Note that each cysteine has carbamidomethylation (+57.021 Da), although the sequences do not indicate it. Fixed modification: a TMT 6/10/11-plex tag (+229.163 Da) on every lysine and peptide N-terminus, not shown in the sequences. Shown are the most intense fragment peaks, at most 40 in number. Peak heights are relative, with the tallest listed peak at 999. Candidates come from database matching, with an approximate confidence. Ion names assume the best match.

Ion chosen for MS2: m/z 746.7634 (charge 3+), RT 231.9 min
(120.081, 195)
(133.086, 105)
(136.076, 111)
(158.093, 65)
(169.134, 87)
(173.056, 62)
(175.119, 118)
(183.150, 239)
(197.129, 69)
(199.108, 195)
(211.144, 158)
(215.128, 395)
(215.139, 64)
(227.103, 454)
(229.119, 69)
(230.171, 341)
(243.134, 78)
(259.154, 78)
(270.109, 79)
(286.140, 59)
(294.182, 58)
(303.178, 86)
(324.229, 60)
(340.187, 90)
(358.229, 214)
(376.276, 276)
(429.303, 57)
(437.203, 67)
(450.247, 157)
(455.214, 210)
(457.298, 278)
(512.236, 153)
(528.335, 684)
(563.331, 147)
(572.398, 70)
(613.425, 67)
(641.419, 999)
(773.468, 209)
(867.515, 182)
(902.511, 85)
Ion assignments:
175.119,y1
303.178,y3
450.247,y4
563.331,y5
773.468,y7
902.511,y8
358.229,b1
457.298,b2
528.335,b3
641.419,b4
867.515,b6
158.093,y1-NH3
429.303,a2
613.425,a4
173.056,int(DG)
183.150,int(LP-CO)
199.108,int(PE-CO)
211.144,int(LP)
215.139,int(EL-CO)
227.103,int(PE)
229.119,int(LD)
243.134,int(EL)
286.140,int(LDG)
324.229,int(PII)
340.187,int(LPE)
455.214,int(PELD)
512.236,int(PELDG)
120.081,immonium F
230.171,whole tag
ID: QVALPELDGAIEPIIFAGR
Confidence in the match: 99%
Chemical formula: C100[13C]4H169N24[15N]O29; Calculated monoisotopic mass: 2237.2623 Da; Error: +2.7 ppm; Bond coverage: 11 of 18; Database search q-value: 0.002; Observed mass: 2237.268 Da; Specificity: one end was not made by the enzyme

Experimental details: This one is from Emiliania huxleyi. Digest: trypsin. The instrument in this experiment was Q Exactive HF; ions were fragmented by HCD.